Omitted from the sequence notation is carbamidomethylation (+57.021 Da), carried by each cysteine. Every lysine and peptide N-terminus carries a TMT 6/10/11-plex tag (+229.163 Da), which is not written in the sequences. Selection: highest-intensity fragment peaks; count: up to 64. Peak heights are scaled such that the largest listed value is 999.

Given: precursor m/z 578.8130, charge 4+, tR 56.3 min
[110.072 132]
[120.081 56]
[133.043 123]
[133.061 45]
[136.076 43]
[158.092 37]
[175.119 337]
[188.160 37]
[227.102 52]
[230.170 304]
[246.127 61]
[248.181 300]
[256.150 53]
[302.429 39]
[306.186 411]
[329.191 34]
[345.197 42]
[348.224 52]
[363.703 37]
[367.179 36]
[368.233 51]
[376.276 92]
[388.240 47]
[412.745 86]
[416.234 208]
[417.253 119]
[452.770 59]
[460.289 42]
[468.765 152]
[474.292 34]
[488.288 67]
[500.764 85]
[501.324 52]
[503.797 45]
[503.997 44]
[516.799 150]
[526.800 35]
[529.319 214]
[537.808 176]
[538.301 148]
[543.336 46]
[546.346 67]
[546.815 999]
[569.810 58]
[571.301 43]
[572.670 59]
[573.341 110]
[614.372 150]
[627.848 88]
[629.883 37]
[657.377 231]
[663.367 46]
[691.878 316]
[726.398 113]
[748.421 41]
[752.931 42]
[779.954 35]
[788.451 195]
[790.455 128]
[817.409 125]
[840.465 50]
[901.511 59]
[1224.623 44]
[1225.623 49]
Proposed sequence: GELQCIGATTLDEYRK
Conf.: confident
Modifications: only the fixed ones; Molecular formula: C94[13C]8H168N24[15N]2O32S; Monoisotopic mass: 2311.2248 Da; Error: -0.8 ppm; Intensity explained: 29%; Residues whose order the peaks leave open: G1-E2, L11-D12, Y14-R15
Peak labels: y1 +K (376.28); y3++ +YR (348.22); y4++ +E (412.75); y6++ +LD (526.80); y8++ +TT (627.85); y9++ +A (663.37); y10++ +G (691.88); y11++ +I (748.42); b2 +GE (416.23); b3 +L (529.32); b4 +Q (657.38); b5 +C (817.41); a2 (388.24); a3 (501.32); imm. C(cam) (133.04); imm. Y (136.08); intact tag (230.17)

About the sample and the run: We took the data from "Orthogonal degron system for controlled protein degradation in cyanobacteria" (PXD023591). The sample is from Synechococcus elongatus PCC 7942 = FACHB-805. Recorded for this sample: strain: PCC 7942; method: TMT labelling, nanoLC-MS/MS Q Exactive HF-X, HCD DDA; mixed conditions: uninduced, 2 h induced, 4 h induced degron system (3 replicates each). Proteins were digested with trypsin.